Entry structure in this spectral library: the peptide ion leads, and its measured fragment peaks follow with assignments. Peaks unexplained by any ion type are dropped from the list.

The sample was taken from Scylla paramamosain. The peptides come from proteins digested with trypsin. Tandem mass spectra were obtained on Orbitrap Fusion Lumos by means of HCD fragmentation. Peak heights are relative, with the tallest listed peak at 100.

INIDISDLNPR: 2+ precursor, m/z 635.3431
158.092,4 y1-NH3;
173.128,3 internal-IS-CO;
175.119,21 y1;
183.113,24 internal-IS-H2O;
200.139,32 a2;
201.123,12 internal-IS;
211.108,21 b2-NH3;
228.134,82 b2;
229.118,13 internal-ID;
255.145,35 y2-NH3;
272.172,28 y2;
298.140,3 internal-DIS-H2O;
316.150,6 internal-DIS;
324.191,5 b3-NH3;
341.218,5 b3;
343.161,15 internal-NID;
369.188,13 y3-NH3;
386.215,8 y3;
431.177,6 internal-DISD;
439.218,7 b4-NH3;
456.245,6 b4;
499.298,83 y4;
614.325,16 y5;
701.357,74 y6;
796.430,4 y7-H2O;
814.441,79 y7;
911.458,5 y8-H2O;
912.439,4 y8-NH3;
929.468,100 y8;
1042.552,51 y9;
1139.571,5 y10-NH3;
1156.595,18 y10
Reliability: 0.99

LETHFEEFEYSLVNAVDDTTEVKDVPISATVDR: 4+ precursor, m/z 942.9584
102.055,9 imm E;
110.071,58 imm H;
120.081,29 imm F;
136.076,56 imm Y;
158.092,11 y1-NH3;
173.128,8 internal-SL-CO;
175.119,31 y1;
183.149,13 internal-PI-CO;
186.087,19 internal-NA;
201.123,10 internal-SL;
211.144,8 internal-PI;
214.119,10 internal-VN;
239.114,8 internal-TH;
249.123,6 internal-FE-CO;
277.118,11 internal-FE;
285.156,24 internal-VNA;
332.109,6 internal-DDT;
343.198,6 internal-VKD;
386.182,7 internal-THF;
453.245,9 a4;
481.241,15 b4;
561.298,7 y5;
628.308,15 b5;
648.331,19 y6;
757.350,18 b6;
761.415,7 y7;
858.467,100 y8;
886.393,34 b7;
957.535,50 y9;
1033.462,28 b8;
1072.563,38 y10;
1162.504,38 b9;
1200.658,34 y11;
1299.726,15 y12;
1394.590,17 b11-H2O;
1428.773,10 y13;
1529.818,7 y14;
1530.824,7 y14 13C
Reliability: 0.99